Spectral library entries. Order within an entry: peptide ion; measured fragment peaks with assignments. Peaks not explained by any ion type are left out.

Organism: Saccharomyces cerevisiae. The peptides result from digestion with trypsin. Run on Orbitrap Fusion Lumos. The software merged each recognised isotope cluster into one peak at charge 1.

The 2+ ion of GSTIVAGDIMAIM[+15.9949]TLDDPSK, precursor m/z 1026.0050
- 1593.752 | 1000 y15
- 1529.754 | 917 y15-CH4SO
- 1458.717 | 887 y14-CH4SO
- 1522.715 | 880 y14
- 331.198 | 819 y3
- 228.098 | 679 b3-H2O
- 1173.581 | 592 y11-CH4SO
- 341.182 | 546 b4-H2O
- 1237.580 | 542 y11
- 1692.818 | 444 y16
- 1106.541 | 432 y10
- 286.140 | 425 internal GDI
- 359.193 | 381 b4
- 357.178 | 370 internal AGDI
- 775.384 | 362 y7
- 858.421 | 353 y8-CH4SO
- 922.418 | 340 y8
- 1465.695 | 331 y13
- 313.187 | 328 y3-H2O
- 1628.823 | 304 y16-CH4SO
- 244.093 | 303 internal AGD
- 446.225 | 300 y4
- 1350.665 | 298 y12
- 1042.541 | 292 y10-CH4SO
- 561.251 | 251 y5
- 1286.667 | 243 y12-CH4SO
- 971.504 | 233 y9-CH4SO
- 1035.502 | 229 y9
- 440.251 | 225 b5-H2O
- 343.161 | 216 internal VAGD
- 228.134 | 198 internal VAG
- 1401.696 | 181 y13-CH4SO
- 246.109 | 176 b3
- 511.289 | 155 b6-H2O
- 683.335 | 142 b8-H2O
- 674.335 | 126 y6
Probability correct: 99%

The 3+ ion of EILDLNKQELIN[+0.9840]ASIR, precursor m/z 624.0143
- 561.300 | 1000 y5
- 215.139 | 512 a2
- 674.385 | 502 y6
- 446.273 | 398 y4
- 1627.908 | 354 y14
- 1065.558 | 247 b9-H2O
- 1044.569 | 177 y9
- 787.467 | 153 y7
- 757.915 | 151 y13^2+
- 916.511 | 151 y8
- 243.133 | 129 b2
- 453.235 | 119 b4-H2O
- 256.092 | 116 internal N[+0.9840]AS-H2O
- 229.118 | 115 internal LD
- 274.104 | 114 internal N[+0.9840]AS
- 338.207 | 112 b3-H2O
- 954.528 | 89 b8
- 936.517 | 86 b8-H2O
- 700.401 | 70 y12^2+
- 225.123 | 69 b2-H2O
- 201.122 | 51 internal SI
Probability correct: 99%